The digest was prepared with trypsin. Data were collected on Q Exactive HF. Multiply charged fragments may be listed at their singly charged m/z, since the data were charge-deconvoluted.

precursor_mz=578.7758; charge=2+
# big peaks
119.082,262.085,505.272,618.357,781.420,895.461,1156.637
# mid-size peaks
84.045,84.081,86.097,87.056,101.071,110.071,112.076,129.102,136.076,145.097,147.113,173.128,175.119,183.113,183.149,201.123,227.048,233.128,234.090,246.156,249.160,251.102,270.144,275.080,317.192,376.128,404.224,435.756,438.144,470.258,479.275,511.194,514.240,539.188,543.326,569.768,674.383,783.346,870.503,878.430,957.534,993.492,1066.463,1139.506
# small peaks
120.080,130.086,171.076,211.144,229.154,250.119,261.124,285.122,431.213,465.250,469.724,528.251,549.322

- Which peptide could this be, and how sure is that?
  TC[Carbamidomethyl]NYLTSAAR
Match probability: 0.99
Alternative assignments: nothing close

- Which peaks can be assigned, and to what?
  86.097 [imm(L/I)], 87.056 [imm(N)], 136.076 [imm(Y)], 175.119 [y_1], 234.090 [a_2], 246.156 [y_2], 262.085 [b_2], 275.080 [internal C[Carbamidomethyl]N], 317.192 [y_3], 376.128 [b_3], 404.224 [y_4], 438.144 [internal C[Carbamidomethyl]NY], 505.272 [y_5], 511.194 [a_4], 528.251 [y_9^2], 539.188 [b_4], 569.768 [precursor-H2O^2], 618.357 [y_6], 781.420 [y_7], 878.430 [y_8-NH3], 895.461 [y_8]

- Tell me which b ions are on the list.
  b2, b3 and b4.

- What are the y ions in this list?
  y1, y2, y3, y4, y5, y6, y7, y8 and y9.

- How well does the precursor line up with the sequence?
  Taking 578.7744 as the calculated m/z, the error equals +2.4 ppm.